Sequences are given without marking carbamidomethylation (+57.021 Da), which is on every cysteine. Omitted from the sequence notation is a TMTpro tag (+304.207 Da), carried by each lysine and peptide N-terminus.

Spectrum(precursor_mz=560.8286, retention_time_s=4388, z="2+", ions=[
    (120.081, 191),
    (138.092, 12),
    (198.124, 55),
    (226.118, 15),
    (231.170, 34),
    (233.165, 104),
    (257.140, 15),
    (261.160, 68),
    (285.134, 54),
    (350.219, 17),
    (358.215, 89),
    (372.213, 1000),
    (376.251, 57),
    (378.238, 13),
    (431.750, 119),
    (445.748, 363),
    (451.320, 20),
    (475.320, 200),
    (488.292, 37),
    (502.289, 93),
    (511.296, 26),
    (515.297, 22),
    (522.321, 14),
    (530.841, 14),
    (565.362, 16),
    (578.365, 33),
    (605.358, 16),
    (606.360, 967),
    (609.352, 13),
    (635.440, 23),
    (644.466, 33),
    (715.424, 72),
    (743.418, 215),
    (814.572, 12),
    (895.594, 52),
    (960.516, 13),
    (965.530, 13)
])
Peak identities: {"372.213": "b4 2+", "606.360": "b3", "445.748": "b5 2+", "743.418": "b4", "475.320": "b2", "120.081": "immonium F", "233.165": "internal-FL-CO", "502.289": "b6 2+", "715.424": "a4", "261.160": "internal-FL", "376.251": "b1", "285.134": "internal-HF", "231.170": "y2", "578.365": "a3", "515.297": "y4", "257.140": "internal-HF-CO", "378.238": "y3"}
Best candidate: AVMHFLV 99%
Mods: only the fixed ones
Elemental formula: C47[13C]7H86N10[15N]2O11S
Monoisotopic mass: 1119.6435 Da
Precursor error: -0.8 ppm
Intensity explained: 85%
From protein: Dynamin-1-like protein (Dnm1l, Q8K1M6)
Neutral mass: 1119.643 Da
Cleavage: one end was not made by the enzyme
Order not fixed by the main ion series: none

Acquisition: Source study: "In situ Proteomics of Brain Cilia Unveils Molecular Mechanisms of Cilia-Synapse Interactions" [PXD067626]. This sample is of Mus musculus origin. Recorded for this sample: extract: streptavidin-enriched biotinylated proteins; fraction: fraction 10. Proteolytic enzyme: trypsin. The experiment used HCD for fragmentation.